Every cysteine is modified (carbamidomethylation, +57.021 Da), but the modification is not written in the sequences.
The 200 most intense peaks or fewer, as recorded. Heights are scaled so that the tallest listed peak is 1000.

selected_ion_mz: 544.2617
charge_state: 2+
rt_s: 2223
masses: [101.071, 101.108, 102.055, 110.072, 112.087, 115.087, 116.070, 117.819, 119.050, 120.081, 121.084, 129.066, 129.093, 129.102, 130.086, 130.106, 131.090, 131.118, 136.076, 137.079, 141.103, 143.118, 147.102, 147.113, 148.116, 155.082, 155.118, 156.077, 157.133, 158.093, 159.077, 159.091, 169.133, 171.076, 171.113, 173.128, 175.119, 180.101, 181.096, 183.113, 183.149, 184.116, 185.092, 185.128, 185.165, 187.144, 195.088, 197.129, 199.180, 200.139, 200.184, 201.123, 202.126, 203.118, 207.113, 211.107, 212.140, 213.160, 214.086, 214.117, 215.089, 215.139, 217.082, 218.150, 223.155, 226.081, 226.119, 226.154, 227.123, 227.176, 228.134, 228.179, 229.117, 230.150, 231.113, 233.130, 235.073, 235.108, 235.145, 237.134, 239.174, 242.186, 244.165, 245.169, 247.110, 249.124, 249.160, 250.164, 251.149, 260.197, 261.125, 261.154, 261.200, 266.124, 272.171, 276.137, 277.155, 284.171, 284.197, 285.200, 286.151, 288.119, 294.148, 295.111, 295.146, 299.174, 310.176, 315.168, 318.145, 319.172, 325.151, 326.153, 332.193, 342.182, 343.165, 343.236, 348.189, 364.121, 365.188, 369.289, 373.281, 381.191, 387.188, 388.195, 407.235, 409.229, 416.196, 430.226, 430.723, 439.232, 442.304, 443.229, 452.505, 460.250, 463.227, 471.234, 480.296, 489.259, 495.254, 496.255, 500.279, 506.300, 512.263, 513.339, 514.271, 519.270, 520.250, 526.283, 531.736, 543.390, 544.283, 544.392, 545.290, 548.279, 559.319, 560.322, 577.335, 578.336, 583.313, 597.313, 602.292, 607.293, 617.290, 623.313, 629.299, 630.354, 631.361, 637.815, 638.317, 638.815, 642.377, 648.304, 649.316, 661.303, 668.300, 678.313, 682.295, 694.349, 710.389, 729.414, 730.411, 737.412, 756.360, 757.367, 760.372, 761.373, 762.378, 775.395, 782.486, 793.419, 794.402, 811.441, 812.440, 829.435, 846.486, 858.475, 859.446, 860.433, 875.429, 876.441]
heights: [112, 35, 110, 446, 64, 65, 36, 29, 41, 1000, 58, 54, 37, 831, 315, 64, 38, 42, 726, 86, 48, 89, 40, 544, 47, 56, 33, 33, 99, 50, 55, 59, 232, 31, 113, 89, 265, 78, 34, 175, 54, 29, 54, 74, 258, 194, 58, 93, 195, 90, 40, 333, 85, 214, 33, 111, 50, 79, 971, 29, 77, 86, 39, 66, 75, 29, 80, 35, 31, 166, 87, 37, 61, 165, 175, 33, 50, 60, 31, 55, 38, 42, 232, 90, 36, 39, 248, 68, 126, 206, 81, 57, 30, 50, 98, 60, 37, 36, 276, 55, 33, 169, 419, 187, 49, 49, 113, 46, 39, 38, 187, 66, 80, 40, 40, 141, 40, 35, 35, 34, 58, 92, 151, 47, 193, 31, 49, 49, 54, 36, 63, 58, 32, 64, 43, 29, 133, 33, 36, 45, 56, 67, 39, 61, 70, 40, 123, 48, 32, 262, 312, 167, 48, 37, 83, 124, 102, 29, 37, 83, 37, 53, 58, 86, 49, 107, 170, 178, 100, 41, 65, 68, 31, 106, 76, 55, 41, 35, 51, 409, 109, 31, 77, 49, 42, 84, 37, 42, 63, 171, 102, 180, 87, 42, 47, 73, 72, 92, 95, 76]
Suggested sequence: FM[Oxidation]SEAVIM[Oxidation]K, firm
Elemental formula: C47H78N10O15S2
Calculated mass: 1086.5090 Da
Matched intensity: 26%
Source protein: Protein-tyrosine kinase 2-beta (PTK2B, Q14289)
Position in protein: 471-479
Species: Homo sapiens
Stretches of unproven order: F1-M2, S3-E4
Peak identities: 120.081 Imm-F, 129.102 y1-H2O, 147.113 y1, 294.148 y2, 729.414 y7-CH4SO, 130.086 y1-NH3, 407.235 y3, 295.111 b2, 231.113 b2-CH4SO, 793.419 y7, 230.150 y2-CH4SO, 343.236 y3-CH4SO, 102.055 Imm-E, 730.411 y7-CH4SO isotope, 577.335 y5, 506.300 y4, 130.106 y1-H2O isotope, 442.304 y4-CH4SO, 513.339 y5-CH4SO, 276.137 y2-H2O, 121.084 Imm-F isotope, 617.290 b6-CH4SO, 148.116 y1 isotope, 775.395 y7-H2O, 318.145 b3-CH4SO, 512.263 p-CH4SO^2, 131.090 y1-NH3 isotope, 101.108 Imm-K, 578.336 y5 isotope

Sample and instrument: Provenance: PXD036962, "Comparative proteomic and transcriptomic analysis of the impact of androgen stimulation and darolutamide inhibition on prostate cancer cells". Sample species: Homo sapiens. Recorded for this sample: strain: VCaP; material: prostate cancer cell line. Proteins were digested with trypsin. Mass spectrometer: Q Exactive Plus. Fragmentation method: HCD.